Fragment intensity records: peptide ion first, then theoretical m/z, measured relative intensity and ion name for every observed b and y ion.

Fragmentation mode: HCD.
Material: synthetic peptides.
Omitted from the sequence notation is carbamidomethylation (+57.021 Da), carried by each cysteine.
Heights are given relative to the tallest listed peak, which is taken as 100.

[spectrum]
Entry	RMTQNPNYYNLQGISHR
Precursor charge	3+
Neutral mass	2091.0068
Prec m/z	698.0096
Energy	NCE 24
m/z|int|Ion
175.119|5|y1
285.161|1|y5 2+
312.178|3|y2
316.153|1|b5 2+
349.191|6|y6 2+
399.210|19|y3
405.733|6|y7 2+
421.701|10|b7 2+
462.754|8|y8 2+
503.232|30|b8 2+
512.294|5|y4
517.255|5|b4
544.286|9|y9 2+
569.315|35|y5
584.764|6|b9 2+
625.817|4|y10 2+
631.298|22|b5
641.785|15|b10 2+
697.374|100|y6
731.365|12|y12 2+
762.357|4|b12 2+
788.387|1|y13 2+
790.867|8|b13 2+
810.458|15|y7
842.394|17|b7
847.409|2|b14 2+
924.501|22|y8
959.455|3|b16 2+
1005.457|18|b8
1087.564|11|y9
1168.520|4|b9
1250.628|3|y10
1282.563|7|b10
1395.647|2|b11

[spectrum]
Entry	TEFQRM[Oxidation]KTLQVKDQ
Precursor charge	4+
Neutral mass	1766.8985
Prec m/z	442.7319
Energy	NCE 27
m/z|int|Ion
147.076|7|y1
231.098|19|b2
262.103|5|y2
390.198|9|y3
421.568|2|y10 3+
464.254|6|y11 3+
469.232|3|b7 2+
480.280|2|y8 2+
489.267|14|y4
513.277|100|y12 3+
519.755|1|b8 2+
541.284|3|b13 3+
556.291|50|y13 3+
617.325|7|y5
695.877|1|y11 2+
730.409|4|y6
831.457|1|y7

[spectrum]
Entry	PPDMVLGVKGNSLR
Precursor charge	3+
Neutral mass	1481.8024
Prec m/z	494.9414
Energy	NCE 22
m/z|int|Ion
546.299|25|y5
693.382|100|y13 2+
809.423|12|b8

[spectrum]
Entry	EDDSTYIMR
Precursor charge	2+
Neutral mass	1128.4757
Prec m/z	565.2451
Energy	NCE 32
m/z|int|Ion
175.119|35|y1
245.077|8|b2
306.159|48|y2
360.104|4|b3
419.243|62|y3
582.307|100|y4
683.354|62|y5
770.387|43|y6
885.413|44|y7
1000.440|16|y8

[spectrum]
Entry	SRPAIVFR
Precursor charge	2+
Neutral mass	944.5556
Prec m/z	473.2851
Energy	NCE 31
m/z|int|Ion
175.119|24|y1
244.140|28|b2
322.187|3|y2
351.719|22|y6 2+
421.256|10|y3
525.314|11|b5
534.340|6|y4
605.377|9|y5
624.383|19|b6
702.430|100|y6
771.451|12|b7

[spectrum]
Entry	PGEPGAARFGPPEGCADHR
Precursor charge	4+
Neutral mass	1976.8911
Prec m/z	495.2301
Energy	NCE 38
m/z|int|Ion
155.081|33|b2
156.593|3|y2 2+
175.119|26|y1
214.106|2|y3 2+
249.625|2|y4 2+
284.124|34|b3
312.178|100|y2
329.640|3|y5 2+
358.151|3|y6 2+
368.690|5|b8 2+
381.177|2|b4
427.205|9|y3
438.198|4|b5
442.225|5|b9 2+
470.735|85|b10 2+
498.242|16|y4
509.235|2|b6
519.262|13|b11 2+
565.599|3|y16 3+
632.309|3|b13 2+
658.273|6|y5
715.294|27|y6
770.857|2|y14 2+
799.368|20|y15 2+
844.337|8|y7
847.894|6|y16 2+
883.442|4|b9
940.464|5|b10
941.389|11|y8
1037.516|7|b11